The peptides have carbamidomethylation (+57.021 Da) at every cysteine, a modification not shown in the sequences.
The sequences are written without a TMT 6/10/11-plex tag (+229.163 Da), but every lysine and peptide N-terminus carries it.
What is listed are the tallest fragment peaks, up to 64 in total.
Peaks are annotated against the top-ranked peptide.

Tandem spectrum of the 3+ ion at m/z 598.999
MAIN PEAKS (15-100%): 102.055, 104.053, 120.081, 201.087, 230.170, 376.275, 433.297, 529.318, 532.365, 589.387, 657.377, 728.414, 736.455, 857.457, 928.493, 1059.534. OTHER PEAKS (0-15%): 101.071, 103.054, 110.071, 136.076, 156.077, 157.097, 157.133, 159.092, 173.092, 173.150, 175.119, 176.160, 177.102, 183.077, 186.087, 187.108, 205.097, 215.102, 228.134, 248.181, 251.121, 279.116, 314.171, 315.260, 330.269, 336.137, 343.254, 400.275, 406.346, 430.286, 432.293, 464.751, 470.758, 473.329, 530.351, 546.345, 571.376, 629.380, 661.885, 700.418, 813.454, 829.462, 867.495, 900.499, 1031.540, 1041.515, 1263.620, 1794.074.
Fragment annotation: 376.275 -> y1 | 433.297 -> y2 | 532.365 -> y3 | 589.387 -> y4 | 736.455 -> y5 | 867.495 -> y6 | 343.254 -> b1 | 400.275 -> b2 | 529.318 -> b3 | 657.377 -> b4 | 728.414 -> b5 | 857.457 -> b6 | 928.493 -> b7 | 1059.534 -> b8 | 1263.620 -> b10 | 571.376 -> y4-H2O | 1041.515 -> b8-H2O | 315.260 -> a1 | 629.380 -> a4 | 700.418 -> a5 | 829.462 -> a6 | 900.499 -> a7 | 1031.540 -> a8 | 157.097 -> int(GV) | 173.092 -> int(AE-CO) | 177.102 -> int(FG-CO) | 183.077 -> int(AE-H2O) | 201.087 -> int(AE) | 205.097 -> int(FG) | 251.121 -> int(MF-CO) | 279.116 -> int(MF) | 336.137 -> int(MFG) | 101.071 -> imm Q | 102.055 -> imm E | 104.053 -> imm M | 120.081 -> imm F | 230.170 -> intact tag
Match: IGEQAEAMFGVGK - firm
Modified residues: only the fixed ones | Calculated monoisotopic mass: 1793.9752 Da | Cleavages seen: 12 of 12 | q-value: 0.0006 | From protein: Inositol 1,4,5-trisphosphate-gated calcium channel ITPR3 (ITPR3, Q14573) | Location: 1028-1040 | Order taken from the database: none

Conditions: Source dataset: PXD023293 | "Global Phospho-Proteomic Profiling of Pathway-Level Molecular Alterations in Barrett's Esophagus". In terms of species, the sample is from Homo sapiens. The sample: material: esophageal biopsy; multiplexed: Barrett's esophagus, paired adjacent normal and non-Barrett's control biopsies. Cleaved with trypsin. The experiment used Q Exactive HF-X as its mass spectrometer. The peak lists were processed by MaxQuant, which moves fragments of known charge to their 1+ m/z.